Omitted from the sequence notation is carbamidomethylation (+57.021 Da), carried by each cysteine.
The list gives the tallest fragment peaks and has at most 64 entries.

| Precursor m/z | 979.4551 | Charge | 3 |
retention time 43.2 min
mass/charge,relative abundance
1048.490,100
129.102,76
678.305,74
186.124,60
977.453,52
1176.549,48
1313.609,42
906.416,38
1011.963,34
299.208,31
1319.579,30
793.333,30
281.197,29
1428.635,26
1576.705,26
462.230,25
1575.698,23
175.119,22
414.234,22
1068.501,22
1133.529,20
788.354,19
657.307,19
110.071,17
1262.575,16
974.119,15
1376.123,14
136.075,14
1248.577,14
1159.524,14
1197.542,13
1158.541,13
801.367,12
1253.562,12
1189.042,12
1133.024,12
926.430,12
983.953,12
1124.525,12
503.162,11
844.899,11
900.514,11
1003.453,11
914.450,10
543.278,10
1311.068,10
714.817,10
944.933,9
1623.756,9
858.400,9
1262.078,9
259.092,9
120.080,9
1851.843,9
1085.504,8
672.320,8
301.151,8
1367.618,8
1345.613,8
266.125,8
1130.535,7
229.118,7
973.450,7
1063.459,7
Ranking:
- GKLDEEELGNYLFDHQAALDSEGTER [0.99]
Mods: none
Monoisotopic mass: 2935.3472 Da
Share of listed intensity explained: 87%
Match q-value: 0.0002
Neutral mass: 2935.343 Da
Termini: one end was not made by the enzyme
Annotated peaks: imm(H) at 110.071, imm(F) at 120.080, imm(Y) at 136.075, y1 at 175.119, b2 at 186.124, LD internal at 229.118, EE internal at 259.092, HQ internal at 266.125, b3-H2O at 281.197, b3 at 299.208, b4 at 414.234, y4 at 462.230, DEEE internal at 503.162, b5 at 543.278, y12++ at 657.307, b6 at 672.320, y6 at 678.305, y13++ at 714.817, y14++ at 788.354, y7 at 793.333, b7 at 801.367, y15++ at 844.899, y8 at 906.416, b8 at 914.450, y16++ at 926.430, b16++ at 944.933, prec-H2O+++ at 973.450, y9 at 977.453, y18-NH3++ at 1003.453, y18++ at 1011.963, y10 at 1048.490, y19++ at 1068.501, b10 at 1085.504, y20++ at 1133.024, y20++ M+1 at 1133.529, y11-H2O at 1158.541, y11-NH3 at 1159.524, y11 at 1176.549, y21-NH3++ at 1189.042, y21++ at 1197.542, b11 at 1248.577, y22-NH3++ at 1253.562, y22++ at 1262.078, y22++ M+1 at 1262.575, y23-NH3++ at 1311.068, y12 at 1313.609, y23++ at 1319.579, y24-NH3++ at 1367.618, y24++ at 1376.123, y13 at 1428.635, y14 at 1575.698, y14 M+1 at 1576.705, b14 at 1623.756, y16 at 1851.843

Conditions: Origin (species): Prevotella intermedia ATCC 25611 = DSM 20706. Sample details: strain: ATCC 25611. Protein digestion was performed with trypsin. Instrument = Orbitrap Fusion Lumos.